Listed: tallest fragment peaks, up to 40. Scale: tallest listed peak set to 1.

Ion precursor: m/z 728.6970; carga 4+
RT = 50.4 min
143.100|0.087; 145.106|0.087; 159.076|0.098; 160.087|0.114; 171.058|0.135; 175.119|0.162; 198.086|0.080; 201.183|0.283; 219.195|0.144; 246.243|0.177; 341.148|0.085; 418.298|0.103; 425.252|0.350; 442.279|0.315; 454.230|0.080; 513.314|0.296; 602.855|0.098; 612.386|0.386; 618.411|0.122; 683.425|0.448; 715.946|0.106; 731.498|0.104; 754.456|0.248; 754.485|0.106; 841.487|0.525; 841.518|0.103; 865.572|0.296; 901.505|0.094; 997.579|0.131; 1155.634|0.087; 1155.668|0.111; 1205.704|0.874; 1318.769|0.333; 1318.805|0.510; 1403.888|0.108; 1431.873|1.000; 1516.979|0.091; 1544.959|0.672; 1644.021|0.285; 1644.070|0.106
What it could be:
1) [iTRAQ8plex]-K[iTRAQ8plex]QPQDLLLVIGTGVSAAVAPGIR (99%)
Elemental formula: C117[13C]14H227N35[15N]2O36
Calculated mass: 2910.7480 Da
Precursor mass error: +3.7 ppm
Intensity explained: 73%
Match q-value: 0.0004
Source protein: Protein FAM118A (Fam118a, Q91YN1)
Protein positions: 25-47
Observed mass: 2910.759 Da
Order not shown by the fragments: K1-Q2, P3-D5, G11-T12, G13-V14, P20-I22
Peak annotations: 159.076 -> GT internal; 175.119 -> y1; 341.148 -> PQD internal; 425.252 -> y4-NH3; 442.279 -> y4; 454.230 -> PQDL internal; 513.314 -> y5; 612.386 -> y6; 683.425 -> y7; 754.456 -> y8; 841.487 -> y9; 865.572 -> b2; 997.579 -> y11; 1155.634 -> y13; 1205.704 -> b5; 1318.805 -> b6; 1403.888 -> a7; 1431.873 -> b7; 1544.959 -> b8; 1644.021 -> b9

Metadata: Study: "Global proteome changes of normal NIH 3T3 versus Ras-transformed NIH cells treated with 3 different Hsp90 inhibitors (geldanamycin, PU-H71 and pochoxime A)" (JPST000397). Species sampled: Mus musculus. Sample conditions: material: cultured fibroblast cells; time: 24 h treatment; medium: DMEM with 10% fetal bovine serum; mixed in run: normal NIH-3T3 and Ras-transformed NIH-3T3 cells treated with vehicle (DMSO), geldanamycin, PU-H71 or pochoxime A. Protease for the digest: trypsin. The spectra were recorded on TripleTOF 5600.